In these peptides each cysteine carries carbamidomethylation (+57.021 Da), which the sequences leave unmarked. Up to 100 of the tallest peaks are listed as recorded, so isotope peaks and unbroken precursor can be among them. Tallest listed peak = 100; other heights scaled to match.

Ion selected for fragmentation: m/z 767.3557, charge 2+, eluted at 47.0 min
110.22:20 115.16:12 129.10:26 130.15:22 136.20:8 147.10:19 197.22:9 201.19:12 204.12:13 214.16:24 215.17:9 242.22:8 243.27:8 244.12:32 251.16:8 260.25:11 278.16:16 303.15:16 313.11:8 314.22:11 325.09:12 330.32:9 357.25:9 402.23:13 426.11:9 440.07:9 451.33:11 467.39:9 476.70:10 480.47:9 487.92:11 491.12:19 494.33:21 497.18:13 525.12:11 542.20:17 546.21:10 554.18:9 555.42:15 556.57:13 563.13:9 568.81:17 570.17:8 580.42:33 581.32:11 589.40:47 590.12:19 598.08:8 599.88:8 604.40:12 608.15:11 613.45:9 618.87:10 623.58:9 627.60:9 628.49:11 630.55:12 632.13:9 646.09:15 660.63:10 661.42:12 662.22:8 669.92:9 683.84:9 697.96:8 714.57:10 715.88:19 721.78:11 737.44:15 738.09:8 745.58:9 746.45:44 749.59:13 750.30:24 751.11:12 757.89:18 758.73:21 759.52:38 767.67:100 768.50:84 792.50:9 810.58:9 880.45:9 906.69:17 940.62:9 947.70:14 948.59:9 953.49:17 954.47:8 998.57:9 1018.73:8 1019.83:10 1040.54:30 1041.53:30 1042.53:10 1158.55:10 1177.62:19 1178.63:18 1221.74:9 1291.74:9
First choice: [Carbamyl]-AEIHSMTTEGGVMK, 85%; else something else, 15%
Molecular formula: C62H104N18O23S2 | Calculated mass: 1532.6963 Da | Mass error: +0.3 ppm | Bonds covered: 7 of 13 | Neutral mass: 1532.697 Da | Order not fixed by the main ion series: M6-V12
Ions assigned:
  110.22 Imm-H
  115.16 b1
  129.10 y1-H2O
  147.10 y1
  244.12 b2
  260.25 y2-H2O
  278.16 y2
  357.25 b3
  494.33 b4
  581.32 b5
  589.40 y11++
  646.09 y12++
  758.73 p-H2O++
  953.49 y9
  954.47 y9 M+1
  1040.54 y10
  1177.62 y11
  1178.63 y11 M+1

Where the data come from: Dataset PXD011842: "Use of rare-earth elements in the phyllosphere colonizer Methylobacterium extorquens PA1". Source species: Methylorubrum extorquens PA1. Recorded for this sample: strain: PA1; material: bacterial cells. Proteins were subjected to digestion with trypsin. Tandem mass spectra were obtained on Orbitrap Fusion by means of HCD fragmentation. Fragment m/z values are accurate only to about 0.5.